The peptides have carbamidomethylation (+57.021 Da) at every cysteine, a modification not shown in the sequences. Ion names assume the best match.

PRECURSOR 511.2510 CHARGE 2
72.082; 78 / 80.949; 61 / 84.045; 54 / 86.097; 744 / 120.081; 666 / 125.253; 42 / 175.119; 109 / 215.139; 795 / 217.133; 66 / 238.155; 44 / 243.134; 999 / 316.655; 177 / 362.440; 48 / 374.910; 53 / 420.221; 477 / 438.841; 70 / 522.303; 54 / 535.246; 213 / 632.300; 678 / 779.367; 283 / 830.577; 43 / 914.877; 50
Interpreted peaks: y1 (175.119), y4 (420.221), y5 (535.246), y6 (632.300), y6^2+ (316.655), y7 (779.367), b2 (243.134), a2 (215.139), imm(E-18) (84.045), imm(L/I) (86.097), imm(F) (120.081)
Peptide: LEFPDTGSR, 99%
Formula: C44H68N12O16; Theoretical neutral mass: 1020.4876 Da; Error: -0.2 ppm; Intensity explained: 89%; Cleavages seen: 5 of 8; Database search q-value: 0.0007; Protein's organism: Verticillium dahliae

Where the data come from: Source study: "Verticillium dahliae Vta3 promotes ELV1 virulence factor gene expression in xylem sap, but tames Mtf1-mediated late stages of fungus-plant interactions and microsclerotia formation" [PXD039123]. Organism of origin: Verticillium dahliae JR2. Experimental condition: strain: JR2; material: mycelium; medium: potato dextrose medium; time: 5 days growth; extract: GFP-Trap pull-down eluate. Proteolysis: trypsin. Data were collected on Q Exactive HF. Processing: isotope clusters collapsed and converted to charge 1; other peaks left as measured.